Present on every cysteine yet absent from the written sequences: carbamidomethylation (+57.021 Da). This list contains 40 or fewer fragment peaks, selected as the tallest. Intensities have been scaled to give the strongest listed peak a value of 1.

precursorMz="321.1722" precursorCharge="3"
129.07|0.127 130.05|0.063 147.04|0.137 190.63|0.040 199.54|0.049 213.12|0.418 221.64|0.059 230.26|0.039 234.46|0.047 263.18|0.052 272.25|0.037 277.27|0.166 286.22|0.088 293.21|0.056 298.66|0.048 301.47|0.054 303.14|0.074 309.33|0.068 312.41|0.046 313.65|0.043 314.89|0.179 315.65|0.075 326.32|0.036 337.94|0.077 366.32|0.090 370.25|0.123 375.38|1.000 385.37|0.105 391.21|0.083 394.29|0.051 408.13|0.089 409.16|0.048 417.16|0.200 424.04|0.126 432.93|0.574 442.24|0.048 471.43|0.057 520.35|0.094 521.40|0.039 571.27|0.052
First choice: QEALELMK
P(correct): 75%
Could also be: none of these, probability 25%
Observed mass: 960.495 Da
Annotation:
y1-H2O+: 129.07
y1+: 147.04
b4++: 221.64
b5-H2O++: 277.27
b5++: 286.22
y3+: 391.21
b7++ or y7-H2O++: 408.13
y7++: 417.16
b4+: 442.24
y4+: 520.35
y4+ iso1: 521.40
b5+: 571.27

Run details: The biological material was derived from Mus musculus. Sample conditions: run type: fraction series; material: testis; extract: phosphopeptides, SCX-IMAC enrichment; fraction: 8. Protease for the digest: trypsin. Acquisition: CID on LTQ Orbitrap. Fragments were measured at unit resolution, so match them within 0.5 m/z.